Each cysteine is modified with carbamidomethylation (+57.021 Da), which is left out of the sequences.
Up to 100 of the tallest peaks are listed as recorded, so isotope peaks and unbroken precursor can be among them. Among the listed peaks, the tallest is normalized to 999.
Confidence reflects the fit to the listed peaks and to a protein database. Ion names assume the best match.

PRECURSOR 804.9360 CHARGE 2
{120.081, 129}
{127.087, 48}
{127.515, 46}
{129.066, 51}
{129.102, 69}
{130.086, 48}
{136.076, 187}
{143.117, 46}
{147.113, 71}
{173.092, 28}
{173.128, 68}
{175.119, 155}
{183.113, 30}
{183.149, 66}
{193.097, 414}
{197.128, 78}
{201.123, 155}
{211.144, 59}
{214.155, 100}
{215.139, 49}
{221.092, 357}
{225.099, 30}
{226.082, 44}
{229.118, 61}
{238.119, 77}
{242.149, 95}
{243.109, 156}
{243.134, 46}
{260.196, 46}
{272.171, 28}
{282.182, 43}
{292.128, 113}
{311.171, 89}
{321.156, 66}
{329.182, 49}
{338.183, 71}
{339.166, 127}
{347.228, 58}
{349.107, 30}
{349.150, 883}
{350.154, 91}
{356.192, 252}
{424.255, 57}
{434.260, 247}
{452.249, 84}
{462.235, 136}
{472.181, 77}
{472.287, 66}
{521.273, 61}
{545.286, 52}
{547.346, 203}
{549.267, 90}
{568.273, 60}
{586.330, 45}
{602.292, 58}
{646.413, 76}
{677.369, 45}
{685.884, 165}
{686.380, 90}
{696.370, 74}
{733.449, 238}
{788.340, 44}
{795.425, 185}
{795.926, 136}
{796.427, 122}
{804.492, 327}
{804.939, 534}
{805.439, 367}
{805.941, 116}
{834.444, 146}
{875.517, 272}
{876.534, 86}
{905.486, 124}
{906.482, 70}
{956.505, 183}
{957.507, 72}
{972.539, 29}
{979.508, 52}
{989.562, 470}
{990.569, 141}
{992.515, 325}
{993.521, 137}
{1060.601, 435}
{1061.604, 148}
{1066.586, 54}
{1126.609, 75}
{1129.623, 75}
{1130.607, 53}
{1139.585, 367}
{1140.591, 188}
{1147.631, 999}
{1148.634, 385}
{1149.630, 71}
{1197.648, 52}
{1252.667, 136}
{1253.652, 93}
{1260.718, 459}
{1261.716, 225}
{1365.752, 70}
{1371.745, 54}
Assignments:
  129.102 y1-H2O+
  130.086 y1-NH3+
  136.076 imm Y
  147.113 y1+
  173.128 int(LS-CO)
  183.113 int(LS-H2O)
  193.097 a2+
  201.123 int(LS)
  214.155 int(QL-CO)
  221.092 b2+
  242.149 int(QL)
  260.196 y2+
  292.128 int(YQ)
  311.171 int(QLS-H2O)
  321.156 a3+
  329.182 int(QLS)
  347.228 y3+
  349.150 b3+
  350.154 b3+ M+1
  434.260 y4+
  462.235 b4+
  521.273 a5+
  547.346 y5+
  549.267 b5+
  602.292 b6-H2O+
  646.413 y6+
  685.884 y14-H2O++
  686.380 y14-H2O++ M+1
  733.449 y7+
  875.517 y9+
  972.539 y10-NH3+
  989.562 y10+
  990.569 y10+ M+1
  1060.601 y11+
  1061.604 y11+ M+1
  1129.623 y12-H2O+
  1130.607 y12-NH3+
  1147.631 y12+
  1148.634 y12+ M+1
  1149.630 y12+ M+2
  1260.718 y13+
  1261.716 y13+ M+1
  1371.745 y14-NH3+
Top candidate: GYQLSANAASVLSSLK
How sure: 0.99
Modified residues: none | Molecular formula: C70H117N19O24 | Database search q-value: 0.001 | Cleavage: one end was not made by the enzyme | Order taken from the database: G1-Y2

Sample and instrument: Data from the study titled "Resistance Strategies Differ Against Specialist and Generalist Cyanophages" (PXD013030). Recorded for this sample: organism: Synechococcus; treatment: cyanophage infection. The protease here was trypsin. Tandem mass spectra were obtained on Q Exactive by means of HCD fragmentation.